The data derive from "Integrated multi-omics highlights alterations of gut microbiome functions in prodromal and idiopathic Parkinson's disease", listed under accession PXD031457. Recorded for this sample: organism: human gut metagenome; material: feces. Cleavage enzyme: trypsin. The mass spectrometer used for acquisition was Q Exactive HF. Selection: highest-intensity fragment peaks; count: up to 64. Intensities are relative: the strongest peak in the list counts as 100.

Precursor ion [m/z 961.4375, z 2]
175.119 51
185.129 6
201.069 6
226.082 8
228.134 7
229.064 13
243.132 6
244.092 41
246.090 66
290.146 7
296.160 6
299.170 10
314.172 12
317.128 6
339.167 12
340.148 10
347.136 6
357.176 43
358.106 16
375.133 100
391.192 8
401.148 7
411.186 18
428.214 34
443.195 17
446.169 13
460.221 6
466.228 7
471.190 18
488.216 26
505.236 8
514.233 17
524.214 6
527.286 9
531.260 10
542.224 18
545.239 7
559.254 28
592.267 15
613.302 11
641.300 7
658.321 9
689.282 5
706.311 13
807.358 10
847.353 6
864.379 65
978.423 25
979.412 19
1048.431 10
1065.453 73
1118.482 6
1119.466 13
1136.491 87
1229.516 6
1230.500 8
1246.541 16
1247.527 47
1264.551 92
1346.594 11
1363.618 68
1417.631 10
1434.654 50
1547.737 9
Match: MNELAVQASNGTNSNTDR, high
PTMs: none
Calculated monoisotopic mass: 1920.8596 Da
Precursor mass error: +0.5 ppm
Bond coverage: 16 of 17
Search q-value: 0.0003
Order taken from the database: M1-N2
Labelled peaks:
375.133	b3
1264.551	y12
1136.491	y11
1065.453	y10
1363.618	y13
246.090	b2
864.379	y8
175.119	y1
1434.654	y14
1247.527	y12-17
357.176	internal-NEL
244.092	internal-NE
428.214	internal-NELA
559.254	b5
488.216	b4
978.423	y9
471.190	b4-17
542.224	b5-17
358.106	b3-17
1246.541	y12-18
592.267	y5
706.311	y6
229.064	b2-17
1119.466	y11-17
339.167	internal-NEL-18
314.172	internal-ELA
1346.594	y13-17
1048.431	y10-17
1417.631	b14
531.260	a5
807.358	y7
299.170	internal-AVQ
658.321	b6
1547.737	y15
505.236	y4
226.082	internal-NE-18
391.192	y3
228.134	internal-VQ
290.146	y2
641.300	b6-17
460.221	a4
185.129	internal-LA
296.160	internal-ELA-18
347.136	a3
1118.482	y11-18
847.353	y8-17
243.132	internal-EL
689.282	y6-17